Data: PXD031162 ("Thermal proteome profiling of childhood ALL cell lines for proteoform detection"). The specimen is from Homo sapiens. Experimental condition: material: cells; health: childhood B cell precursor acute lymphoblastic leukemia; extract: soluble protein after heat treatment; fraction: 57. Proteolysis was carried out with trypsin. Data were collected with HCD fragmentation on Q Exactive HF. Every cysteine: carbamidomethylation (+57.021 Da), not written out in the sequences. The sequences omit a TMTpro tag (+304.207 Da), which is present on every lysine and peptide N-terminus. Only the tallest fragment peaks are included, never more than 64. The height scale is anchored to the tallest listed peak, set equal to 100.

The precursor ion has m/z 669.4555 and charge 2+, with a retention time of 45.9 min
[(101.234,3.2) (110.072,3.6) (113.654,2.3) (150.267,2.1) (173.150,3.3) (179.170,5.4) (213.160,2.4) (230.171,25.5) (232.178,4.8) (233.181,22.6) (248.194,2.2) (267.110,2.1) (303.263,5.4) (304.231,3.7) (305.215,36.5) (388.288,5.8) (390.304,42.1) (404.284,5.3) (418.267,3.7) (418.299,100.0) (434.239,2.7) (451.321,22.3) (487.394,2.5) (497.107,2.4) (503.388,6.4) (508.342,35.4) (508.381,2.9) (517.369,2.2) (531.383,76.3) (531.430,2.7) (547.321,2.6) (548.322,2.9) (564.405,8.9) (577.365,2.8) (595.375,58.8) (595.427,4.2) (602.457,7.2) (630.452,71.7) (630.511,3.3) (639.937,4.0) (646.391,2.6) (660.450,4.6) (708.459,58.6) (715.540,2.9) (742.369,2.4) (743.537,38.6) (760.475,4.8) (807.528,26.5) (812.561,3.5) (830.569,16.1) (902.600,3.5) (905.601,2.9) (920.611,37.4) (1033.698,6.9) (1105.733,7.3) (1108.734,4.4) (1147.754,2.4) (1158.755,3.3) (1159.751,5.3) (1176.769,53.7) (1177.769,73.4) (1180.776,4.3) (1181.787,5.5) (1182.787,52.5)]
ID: ILVLSGK 98%
Precursor mass error: +1.9 ppm | Cleavages seen: 6 of 6 | Observed mass: 1336.896 Da
Assignments: y1 451.32; y2 508.34; y3 595.38; y4 708.46; y5 807.53; y6 920.61; b1 418.30; b2 531.38; b3 630.45; b4 743.54; b5 830.57; y3-18 577.37; y6-18 902.60; b5-18 812.56; a1 390.30; a2 503.39; a3 602.46; a4 715.54; p-18^2 660.45; internal LV 213.16; tag ion 305.22